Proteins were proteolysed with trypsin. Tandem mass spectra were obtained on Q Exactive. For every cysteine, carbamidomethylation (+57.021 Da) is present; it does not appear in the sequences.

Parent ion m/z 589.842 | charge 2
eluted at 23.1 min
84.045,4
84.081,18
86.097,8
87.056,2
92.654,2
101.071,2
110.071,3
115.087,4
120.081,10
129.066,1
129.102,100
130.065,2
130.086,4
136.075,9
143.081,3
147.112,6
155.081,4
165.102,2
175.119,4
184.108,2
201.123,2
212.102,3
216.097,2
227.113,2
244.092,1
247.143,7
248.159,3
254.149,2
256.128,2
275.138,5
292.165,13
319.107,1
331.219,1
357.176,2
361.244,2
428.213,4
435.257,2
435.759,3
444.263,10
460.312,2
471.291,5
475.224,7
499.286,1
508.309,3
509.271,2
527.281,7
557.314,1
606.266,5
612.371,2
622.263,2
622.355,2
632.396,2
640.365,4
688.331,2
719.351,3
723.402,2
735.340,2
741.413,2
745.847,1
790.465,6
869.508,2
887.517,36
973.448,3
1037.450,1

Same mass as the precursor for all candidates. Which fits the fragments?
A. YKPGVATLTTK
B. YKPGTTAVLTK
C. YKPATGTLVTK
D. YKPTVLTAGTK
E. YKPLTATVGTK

B

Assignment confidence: very strong
Ions assigned: 147.11 = y1; 248.16 = y2; 361.24 = y3; 460.31 = y4; 632.40 = y6; 790.47 = y8; 887.52 = y9; 444.26 = y9 2+; 508.31 = y10 2+; 292.17 = b2; 129.10 = y1-H2O; 130.09 = y1-NH3; 869.51 = y9-H2O; 435.26 = y9-H2O 2+; 275.14 = b2-NH3; 256.13 = internal PGT; 357.18 = internal PGTT; 428.21 = internal PGTTA; 527.28 = internal PGTTAV; 84.08 = immonium K-NH3; 86.10 = immonium L/I; 136.08 = immonium Y